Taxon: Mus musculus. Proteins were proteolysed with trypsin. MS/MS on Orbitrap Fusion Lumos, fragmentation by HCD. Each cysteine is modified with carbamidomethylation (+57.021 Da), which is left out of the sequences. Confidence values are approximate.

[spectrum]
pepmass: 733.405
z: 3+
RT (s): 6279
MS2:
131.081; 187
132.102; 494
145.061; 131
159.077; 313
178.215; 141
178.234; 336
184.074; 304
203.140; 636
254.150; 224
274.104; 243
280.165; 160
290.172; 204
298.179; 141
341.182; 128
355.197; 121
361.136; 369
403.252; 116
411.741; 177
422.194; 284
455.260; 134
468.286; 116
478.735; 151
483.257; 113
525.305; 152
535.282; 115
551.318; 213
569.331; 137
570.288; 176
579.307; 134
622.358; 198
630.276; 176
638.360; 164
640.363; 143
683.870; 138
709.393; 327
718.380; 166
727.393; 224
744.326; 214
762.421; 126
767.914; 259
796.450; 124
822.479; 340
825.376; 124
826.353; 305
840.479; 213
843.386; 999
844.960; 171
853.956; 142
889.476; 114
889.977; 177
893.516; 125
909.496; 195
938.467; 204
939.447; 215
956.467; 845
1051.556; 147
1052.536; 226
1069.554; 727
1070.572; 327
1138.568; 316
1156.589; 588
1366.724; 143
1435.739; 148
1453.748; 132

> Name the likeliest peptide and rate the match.
SGESPTANVLLSPLSVATALSAL
Assignment confidence: 0.99

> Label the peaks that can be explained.
- y1, 132.10
- y2, 203.14
- y3, 290.17
- y4, 403.25
- b2, 145.06
- b3, 274.10
- b4, 361.14
- b7, 630.28
- b8, 744.33
- b9, 843.39
- b10, 956.47
- b11, 1069.55
- b12, 1156.59
- b14, 1366.72
- b15, 1453.75
- b9-H2O, 825.38
- b9-NH3, 826.35
- b10-H2O, 938.47
- b10-NH3, 939.45
- b11-H2O, 1051.56
- b11-NH3, 1052.54
- b12-H2O, 1138.57
- b15-H2O, 1435.74
- parent-H2O³⁺, 727.39
- int(SA-CO), 131.08
- int(SA), 159.08
- int(LSP-H2O), 280.17
- int(LSP), 298.18
- int(PLSVA), 468.29
- int(PTANV), 483.26
- int(PLSVAT), 569.33

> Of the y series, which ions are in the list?
y1, y2, y3 and y4.

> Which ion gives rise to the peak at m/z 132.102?
m/z 132.102 is labelled y1, which refers to the last residue (L), charge 1+.

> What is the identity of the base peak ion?
The peak at m/z 843.386 is the ion b9, which here means the first 9 residues (SGESPTANV), charge 1+.